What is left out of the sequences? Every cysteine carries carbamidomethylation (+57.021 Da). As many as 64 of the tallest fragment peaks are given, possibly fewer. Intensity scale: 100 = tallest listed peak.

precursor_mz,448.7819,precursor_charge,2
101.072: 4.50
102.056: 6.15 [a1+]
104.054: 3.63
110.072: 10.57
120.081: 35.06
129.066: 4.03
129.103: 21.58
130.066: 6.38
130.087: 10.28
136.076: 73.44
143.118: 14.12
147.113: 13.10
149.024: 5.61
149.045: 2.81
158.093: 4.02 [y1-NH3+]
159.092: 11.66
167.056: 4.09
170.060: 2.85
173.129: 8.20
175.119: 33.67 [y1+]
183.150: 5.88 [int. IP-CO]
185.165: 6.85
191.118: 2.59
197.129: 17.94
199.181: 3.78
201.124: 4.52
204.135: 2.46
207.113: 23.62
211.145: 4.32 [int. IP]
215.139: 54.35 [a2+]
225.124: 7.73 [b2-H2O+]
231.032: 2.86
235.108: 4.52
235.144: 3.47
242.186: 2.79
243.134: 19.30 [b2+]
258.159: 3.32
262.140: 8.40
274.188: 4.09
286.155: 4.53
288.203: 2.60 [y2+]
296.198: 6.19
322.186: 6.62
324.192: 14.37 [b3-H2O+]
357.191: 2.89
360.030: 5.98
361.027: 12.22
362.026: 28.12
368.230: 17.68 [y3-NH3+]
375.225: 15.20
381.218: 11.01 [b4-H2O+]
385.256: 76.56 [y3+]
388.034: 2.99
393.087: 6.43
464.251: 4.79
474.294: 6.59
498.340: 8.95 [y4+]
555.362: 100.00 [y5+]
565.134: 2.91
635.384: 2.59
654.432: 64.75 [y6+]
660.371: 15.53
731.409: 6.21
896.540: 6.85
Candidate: ELVGIPLR
Estimated confidence: very strong
Not ruled out: none
Theoretical neutral mass: 895.5491 Da
Precursor error: +0.2 ppm
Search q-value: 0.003
From protein: Cytoplasmic dynein 2 heavy chain 1 (Tb11.02.0030, Q386R7)
Location: 822-829
Observed mass: 895.549 Da

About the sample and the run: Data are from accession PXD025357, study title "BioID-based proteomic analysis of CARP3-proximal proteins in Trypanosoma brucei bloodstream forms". Organism: Trypanosoma brucei. The protease here was trypsin. Recorded on Q Exactive. Note that fragments of known charge are reported as if singly charged.